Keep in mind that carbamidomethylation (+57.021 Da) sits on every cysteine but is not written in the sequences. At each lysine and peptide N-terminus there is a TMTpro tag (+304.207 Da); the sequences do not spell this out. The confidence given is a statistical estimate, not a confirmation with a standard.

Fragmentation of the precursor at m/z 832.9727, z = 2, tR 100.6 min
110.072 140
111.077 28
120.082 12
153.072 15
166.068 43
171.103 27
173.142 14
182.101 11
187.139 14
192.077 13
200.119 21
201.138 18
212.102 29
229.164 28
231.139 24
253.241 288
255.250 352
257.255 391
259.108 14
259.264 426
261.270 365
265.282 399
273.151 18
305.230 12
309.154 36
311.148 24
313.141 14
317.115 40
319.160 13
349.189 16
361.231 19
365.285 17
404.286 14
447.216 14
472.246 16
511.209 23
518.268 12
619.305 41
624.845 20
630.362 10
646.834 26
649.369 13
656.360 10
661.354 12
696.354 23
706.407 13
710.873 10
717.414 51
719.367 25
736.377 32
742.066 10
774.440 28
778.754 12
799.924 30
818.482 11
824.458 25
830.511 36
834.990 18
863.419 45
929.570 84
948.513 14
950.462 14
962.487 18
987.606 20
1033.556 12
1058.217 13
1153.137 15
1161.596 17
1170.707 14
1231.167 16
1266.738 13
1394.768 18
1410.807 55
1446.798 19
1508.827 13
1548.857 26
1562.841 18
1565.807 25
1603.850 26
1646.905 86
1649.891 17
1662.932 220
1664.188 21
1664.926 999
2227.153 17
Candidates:
1. VAQNLVGPNNVHV, probability 0.30
Measured neutral mass: 1663.931 Da
Fragment matches: 110.072 = imm H | 111.077 = imm H iso1 | 404.286 = b1 | 717.414 = b4 | 736.377 = y7 | 774.440 = b12++ | 824.458 = precursor-NH3++ | 830.511 = b5 | 929.570 = b6 | 948.513 = y9 | 1410.807 = b11

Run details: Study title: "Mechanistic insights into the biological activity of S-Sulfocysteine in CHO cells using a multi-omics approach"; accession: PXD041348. Species of origin: Cricetulus griseus. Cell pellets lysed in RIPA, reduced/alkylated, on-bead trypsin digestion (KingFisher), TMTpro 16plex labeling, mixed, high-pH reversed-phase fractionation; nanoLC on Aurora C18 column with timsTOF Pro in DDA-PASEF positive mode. Experimental condition: run type: fraction series; strain: CHO-K1 GS; material: cells; extract: tryptic peptides, high pH reversed-phase fraction; fraction: fraction 3. Proteins were proteolysed with trypsin. Acquisition was done on timsTOF Pro.